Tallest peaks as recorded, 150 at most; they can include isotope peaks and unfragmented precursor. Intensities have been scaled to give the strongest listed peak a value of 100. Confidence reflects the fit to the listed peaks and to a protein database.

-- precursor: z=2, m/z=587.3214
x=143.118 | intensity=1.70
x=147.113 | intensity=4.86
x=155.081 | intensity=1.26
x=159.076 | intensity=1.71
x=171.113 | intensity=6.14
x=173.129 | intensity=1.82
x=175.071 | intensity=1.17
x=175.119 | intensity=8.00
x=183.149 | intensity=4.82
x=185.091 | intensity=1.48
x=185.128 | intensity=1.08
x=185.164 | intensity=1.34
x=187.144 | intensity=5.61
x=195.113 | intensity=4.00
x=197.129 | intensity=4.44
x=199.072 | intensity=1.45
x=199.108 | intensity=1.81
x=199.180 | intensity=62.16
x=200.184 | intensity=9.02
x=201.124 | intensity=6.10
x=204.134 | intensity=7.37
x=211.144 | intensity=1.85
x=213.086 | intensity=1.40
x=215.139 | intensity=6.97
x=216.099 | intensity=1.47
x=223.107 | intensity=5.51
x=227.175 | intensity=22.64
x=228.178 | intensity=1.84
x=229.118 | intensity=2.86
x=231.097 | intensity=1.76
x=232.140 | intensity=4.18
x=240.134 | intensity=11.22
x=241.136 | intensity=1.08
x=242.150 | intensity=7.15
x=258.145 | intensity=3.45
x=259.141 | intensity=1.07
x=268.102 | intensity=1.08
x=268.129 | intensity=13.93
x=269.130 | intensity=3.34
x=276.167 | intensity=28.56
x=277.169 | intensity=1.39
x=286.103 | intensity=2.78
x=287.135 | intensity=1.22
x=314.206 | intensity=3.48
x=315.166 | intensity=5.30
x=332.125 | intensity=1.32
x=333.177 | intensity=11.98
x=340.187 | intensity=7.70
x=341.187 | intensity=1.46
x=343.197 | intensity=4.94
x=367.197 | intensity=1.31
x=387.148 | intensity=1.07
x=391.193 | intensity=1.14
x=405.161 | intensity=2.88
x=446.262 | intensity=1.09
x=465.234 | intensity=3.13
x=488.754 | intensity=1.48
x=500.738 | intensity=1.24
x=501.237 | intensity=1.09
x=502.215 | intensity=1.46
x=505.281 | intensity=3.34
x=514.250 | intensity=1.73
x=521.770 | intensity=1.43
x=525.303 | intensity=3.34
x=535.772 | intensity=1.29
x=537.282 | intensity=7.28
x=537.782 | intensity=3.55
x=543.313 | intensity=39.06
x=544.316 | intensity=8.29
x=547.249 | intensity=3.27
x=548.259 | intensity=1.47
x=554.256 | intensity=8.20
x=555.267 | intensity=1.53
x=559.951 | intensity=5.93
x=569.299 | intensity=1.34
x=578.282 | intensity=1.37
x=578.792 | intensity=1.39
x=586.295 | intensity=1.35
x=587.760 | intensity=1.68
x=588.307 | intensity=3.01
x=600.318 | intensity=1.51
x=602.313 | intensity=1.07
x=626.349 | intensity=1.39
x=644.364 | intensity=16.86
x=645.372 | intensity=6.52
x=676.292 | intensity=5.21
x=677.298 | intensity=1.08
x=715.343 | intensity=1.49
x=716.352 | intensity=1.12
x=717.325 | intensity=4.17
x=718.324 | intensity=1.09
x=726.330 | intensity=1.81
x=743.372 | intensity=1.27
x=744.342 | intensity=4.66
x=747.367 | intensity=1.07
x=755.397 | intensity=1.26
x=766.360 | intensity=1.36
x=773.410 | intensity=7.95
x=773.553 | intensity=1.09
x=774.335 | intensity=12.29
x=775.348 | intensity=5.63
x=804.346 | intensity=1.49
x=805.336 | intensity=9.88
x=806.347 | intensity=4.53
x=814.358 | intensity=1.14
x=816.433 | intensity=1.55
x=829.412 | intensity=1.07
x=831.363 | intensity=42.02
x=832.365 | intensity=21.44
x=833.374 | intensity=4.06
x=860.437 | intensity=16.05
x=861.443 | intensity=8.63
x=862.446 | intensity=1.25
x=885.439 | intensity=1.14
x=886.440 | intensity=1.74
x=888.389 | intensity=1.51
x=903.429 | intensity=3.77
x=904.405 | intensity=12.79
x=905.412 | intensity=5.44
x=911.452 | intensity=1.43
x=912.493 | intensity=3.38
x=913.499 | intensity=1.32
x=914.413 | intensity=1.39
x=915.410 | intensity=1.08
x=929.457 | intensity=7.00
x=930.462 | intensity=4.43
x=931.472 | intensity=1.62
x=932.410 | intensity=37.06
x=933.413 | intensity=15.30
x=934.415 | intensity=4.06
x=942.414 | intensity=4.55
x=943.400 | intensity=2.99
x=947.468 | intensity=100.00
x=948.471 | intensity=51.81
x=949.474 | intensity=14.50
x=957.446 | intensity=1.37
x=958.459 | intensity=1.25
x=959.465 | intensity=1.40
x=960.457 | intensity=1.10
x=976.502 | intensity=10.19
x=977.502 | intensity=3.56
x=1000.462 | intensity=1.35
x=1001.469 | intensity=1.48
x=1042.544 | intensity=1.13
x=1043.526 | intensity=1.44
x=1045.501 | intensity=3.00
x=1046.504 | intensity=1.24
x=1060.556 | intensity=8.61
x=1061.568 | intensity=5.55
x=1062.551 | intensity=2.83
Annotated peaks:
| m/z | ion |
|---|---|
| 147.113 | y1 |
| 171.113 | internal TP-CO |
| 173.129 | internal LS-CO |
| 175.071 | internal SS |
| 183.149 | internal PI-CO |
| 199.108 | internal TP |
| 199.180 | a2 |
| 200.184 | a2 isotope |
| 201.124 | internal LS |
| 204.134 | y2 |
| 211.144 | internal PI |
| 213.086 | internal ET-H2O |
| 227.175 | b2 |
| 228.178 | b2 isotope |
| 231.097 | internal ET |
| 314.206 | b3 |
| 315.166 | y3-H2O |
| 333.177 | y3 |
| 340.187 | internal PIE |
| 341.187 | internal PIE isotope |
| 405.161 | internal SSET |
| 446.262 | y4 |
| 465.234 | y9-H2O(2+) |
| 521.770 | y10-H2O(2+) |
| 525.303 | y5-H2O |
| 543.313 | y5 |
| 544.316 | y5 isotope |
| 626.349 | y6-H2O |
| 644.364 | y6 |
| 645.372 | y6 isotope |
| 755.397 | y7-H2O |
| 773.410 | y7 |
| 860.437 | y8 |
| 861.443 | y8 isotope |
| 862.446 | y8 2nd isotope |
| 929.457 | y9-H2O |
| 930.462 | y9-H2O isotope |
| 931.472 | y9-H2O 2nd isotope |
| 947.468 | y9 |
| 948.471 | y9 isotope |
| 949.474 | y9 2nd isotope |
| 1042.544 | y10-H2O |
| 1043.526 | y10-NH3 |
| 1060.556 | y10 |
| 1061.568 | y10 isotope |
Interpretation: LLSSETPIEGK
Assignment confidence: confident
Calculated monoisotopic mass: 1172.6289 Da
Error: -0.5 ppm

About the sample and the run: Species of origin: Homo sapiens. Recorded for this sample: strain: NB4; material: cells; medium: RPMI-1640; method: label-free nanoLC-MS/MS, Q Exactive, Top10 HCD. Ion dissociation was performed by HCD.